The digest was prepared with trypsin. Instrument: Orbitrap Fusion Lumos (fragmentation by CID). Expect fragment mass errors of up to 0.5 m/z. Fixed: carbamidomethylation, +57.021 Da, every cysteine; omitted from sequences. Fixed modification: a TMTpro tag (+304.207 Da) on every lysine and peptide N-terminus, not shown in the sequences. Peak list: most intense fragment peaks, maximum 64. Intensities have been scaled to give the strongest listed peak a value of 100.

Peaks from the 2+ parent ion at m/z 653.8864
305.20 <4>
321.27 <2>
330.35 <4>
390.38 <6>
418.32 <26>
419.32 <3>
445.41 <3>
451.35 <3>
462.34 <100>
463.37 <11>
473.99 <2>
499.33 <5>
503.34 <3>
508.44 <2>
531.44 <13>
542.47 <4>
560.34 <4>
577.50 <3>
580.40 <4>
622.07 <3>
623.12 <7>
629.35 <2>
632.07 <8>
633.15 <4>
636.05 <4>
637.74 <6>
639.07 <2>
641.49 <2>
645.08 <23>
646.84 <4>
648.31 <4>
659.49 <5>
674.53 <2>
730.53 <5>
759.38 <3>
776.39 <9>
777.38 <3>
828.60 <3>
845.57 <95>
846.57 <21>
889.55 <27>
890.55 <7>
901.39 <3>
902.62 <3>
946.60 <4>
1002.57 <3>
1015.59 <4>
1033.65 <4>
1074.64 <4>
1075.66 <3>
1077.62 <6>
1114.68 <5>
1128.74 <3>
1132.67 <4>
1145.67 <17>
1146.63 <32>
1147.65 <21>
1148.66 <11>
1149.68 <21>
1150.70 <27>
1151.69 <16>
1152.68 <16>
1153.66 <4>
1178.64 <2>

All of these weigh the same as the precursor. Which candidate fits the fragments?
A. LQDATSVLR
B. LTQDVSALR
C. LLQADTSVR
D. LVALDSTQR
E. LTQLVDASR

C fits best. Matches among the b and y ions: 6 for A, 5 for B, 14 for C, 4 for D and 5 for E.

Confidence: near certain, 99%
Annotation: {"390.38": "a1", "418.32": "b1", "419.32": "b1 isotope", "462.34": "y4", "463.37": "y4 isotope", "531.44": "b2", "560.34": "y5-NH3", "641.49": "b3-H2O", "645.08": "precursor-H2O++", "648.31": "y6", "659.49": "b3", "730.53": "b4", "759.38": "y7-NH3", "776.39": "y7", "777.38": "y7 isotope", "828.60": "b5-NH3", "845.57": "b5", "846.57": "b5 isotope", "889.55": "y8", "890.55": "y8 isotope", "946.60": "b6", "1015.59": "b7-H2O", "1033.65": "b7", "1114.68": "b8-H2O", "1132.67": "b8"}